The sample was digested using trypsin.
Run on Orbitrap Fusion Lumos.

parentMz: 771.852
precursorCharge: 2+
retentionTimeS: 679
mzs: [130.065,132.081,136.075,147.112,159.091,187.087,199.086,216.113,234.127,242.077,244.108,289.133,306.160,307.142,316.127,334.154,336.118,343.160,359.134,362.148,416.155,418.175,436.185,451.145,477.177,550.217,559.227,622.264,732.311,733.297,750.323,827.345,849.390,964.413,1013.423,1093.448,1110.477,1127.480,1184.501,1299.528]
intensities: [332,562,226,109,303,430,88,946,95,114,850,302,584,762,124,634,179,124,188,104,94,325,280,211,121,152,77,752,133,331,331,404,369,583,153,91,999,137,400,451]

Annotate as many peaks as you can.
y1 +K at 147.112, y4 +HC(cam)D at 559.227, y7 +GPN at 827.345, y8 +W at 1013.423, y9 +P at 1110.477, b2 +WF at 334.154, y9-NH3 at 1093.448, a2 at 306.160, imm. W at 159.091

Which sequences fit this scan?
WFVPWGPNHC(cam)DK, 0.90 or WFVPWGPNHDC(cam)K, 0.05

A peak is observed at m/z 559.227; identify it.
m/z 559.227 corresponds to y4, i.e. the last 4 residues (HCDK), charge 1+.

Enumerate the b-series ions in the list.
b2.

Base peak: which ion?
m/z 1110.477 is labelled y9, which refers to the last 9 residues (PWGPNHCDK), charge 1+.

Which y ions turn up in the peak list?
y1, y4, y7, y8 and y9.